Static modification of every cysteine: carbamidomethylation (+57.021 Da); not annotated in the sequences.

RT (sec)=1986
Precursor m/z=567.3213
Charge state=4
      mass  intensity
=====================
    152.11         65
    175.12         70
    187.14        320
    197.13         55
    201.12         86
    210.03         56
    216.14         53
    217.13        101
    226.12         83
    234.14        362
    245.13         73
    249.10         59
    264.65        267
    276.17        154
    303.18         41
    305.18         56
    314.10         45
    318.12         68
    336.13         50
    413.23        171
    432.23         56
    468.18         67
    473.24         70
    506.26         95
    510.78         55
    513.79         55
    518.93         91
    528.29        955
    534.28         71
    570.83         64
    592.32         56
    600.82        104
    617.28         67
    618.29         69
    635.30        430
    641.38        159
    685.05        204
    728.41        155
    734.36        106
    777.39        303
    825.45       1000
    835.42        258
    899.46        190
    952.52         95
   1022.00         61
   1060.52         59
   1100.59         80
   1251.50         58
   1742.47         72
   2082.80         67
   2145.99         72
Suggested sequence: LTSSKDKAHVVFKPSLPQQR (90%)
PTMs: none
Bond coverage: 7 of 19
Marked peaks: 175.12 [y1], 303.18 [y2], 528.29 [y4], 264.65 [y4^2+], 641.38 [y5], 728.41 [y6], 825.45 [y7], 413.23 [y7^2+], 513.79 [y18^4+], 197.13 [b2-H2O], 187.14 [a2], 201.12 [int. SL], 216.14 [int. SK], 226.12 [int. PQ], 276.17 [int. FK]

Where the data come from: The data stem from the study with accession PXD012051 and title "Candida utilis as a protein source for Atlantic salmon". Organism of origin: Salmo salar. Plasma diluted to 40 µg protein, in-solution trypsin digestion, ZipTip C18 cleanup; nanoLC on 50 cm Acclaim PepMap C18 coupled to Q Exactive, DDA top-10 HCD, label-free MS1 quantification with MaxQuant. The sample: material: blood plasma. Protease for the digest: trypsin. Measured on Q Exactive.